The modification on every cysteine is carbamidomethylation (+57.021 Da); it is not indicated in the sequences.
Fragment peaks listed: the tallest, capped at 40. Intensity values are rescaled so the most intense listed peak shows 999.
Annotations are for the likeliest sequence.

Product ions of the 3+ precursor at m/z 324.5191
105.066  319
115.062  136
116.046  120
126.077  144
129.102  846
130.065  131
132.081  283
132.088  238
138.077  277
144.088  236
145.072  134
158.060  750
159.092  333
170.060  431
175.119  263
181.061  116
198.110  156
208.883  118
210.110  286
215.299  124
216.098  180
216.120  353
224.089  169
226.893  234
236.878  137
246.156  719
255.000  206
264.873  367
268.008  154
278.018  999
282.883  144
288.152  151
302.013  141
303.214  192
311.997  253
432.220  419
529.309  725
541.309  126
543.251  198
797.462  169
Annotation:
y1+ 175.119
y2+ 303.214
y4+ 529.309
imm W 159.092
Hits:
1. WGAKPEKR (confidence 0.90)
Chemical formula: C44H70N14O11
Mass error: +0.6 ppm
Cleavages seen: 3 of 7
Source protein: Large ribosomal subunit protein uL4 (rplD, P73319)
Species: Synechocystis sp.
Stretches of unproven order: W1-K4, P5-E6

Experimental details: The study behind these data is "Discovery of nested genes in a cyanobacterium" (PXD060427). The specimen is from Synechocystis sp. PCC 6803. Experimental condition: strain: PCC 6803; material: cells; genotype: wild type with plasmid pVZ322S expressing Slr1079-3xFLAG; treatment: bait: Slr1079-3xFLAG; time: 24 h after rhamnose induction; medium: CD medium (high-density cultivation); extract: anti-FLAG co-immunoprecipitation eluate. The enzyme used for digestion was trypsin. Data were collected on Q Exactive HF. Note that fragments of known charge are reported as if singly charged.